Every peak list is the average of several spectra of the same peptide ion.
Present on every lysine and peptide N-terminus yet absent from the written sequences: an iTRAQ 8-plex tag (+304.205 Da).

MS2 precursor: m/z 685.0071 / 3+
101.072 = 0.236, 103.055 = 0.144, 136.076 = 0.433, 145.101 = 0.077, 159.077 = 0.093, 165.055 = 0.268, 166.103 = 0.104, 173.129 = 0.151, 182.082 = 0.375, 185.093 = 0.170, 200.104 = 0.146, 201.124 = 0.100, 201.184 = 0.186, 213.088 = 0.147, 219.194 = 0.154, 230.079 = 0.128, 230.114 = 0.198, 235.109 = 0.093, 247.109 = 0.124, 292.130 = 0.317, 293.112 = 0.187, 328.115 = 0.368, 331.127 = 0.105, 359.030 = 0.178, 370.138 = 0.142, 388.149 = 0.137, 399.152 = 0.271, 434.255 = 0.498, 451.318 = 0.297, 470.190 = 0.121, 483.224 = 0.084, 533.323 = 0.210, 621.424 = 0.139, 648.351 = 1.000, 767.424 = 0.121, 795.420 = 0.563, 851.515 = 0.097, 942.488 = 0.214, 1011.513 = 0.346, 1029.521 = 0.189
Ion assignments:
| m/z | ion |
|---|---|
| 101.072 | imm. Q |
| 136.076 | imm. Y |
| 159.077 | GT internal |
| 173.129 | SI-CO internal |
| 182.082 | y1 |
| 201.124 | SI internal |
| 230.079 | ND internal |
| 230.114 | TQ internal |
| 235.109 | FS internal |
| 292.130 | y2-H2O |
| 293.112 | y2-NH3 |
| 331.127 | TND internal |
| 388.149 | GTND internal |
| 434.255 | b1 |
| 533.323 | b2 |
| 648.351 | b3 |
| 767.424 | a4 |
| 795.420 | b4 |
| 942.488 | b5 |
| 1011.513 | b6-H2O |
| 1029.521 | b6 |
Peptide call: EVDFFSIGTNDLTQY (99%)
Molecular formula: C86[13C]7H137N20[15N]O31
Monoisotopic mass: 2051.9995 Da
Share of listed intensity explained: 64%
Bond coverage: 7 of 14
From protein: Phosphoenolpyruvate-protein phosphotransferase (ptsI, P08839)

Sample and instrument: The sample originates from Escherichia coli. The method of fragmentation was HCD.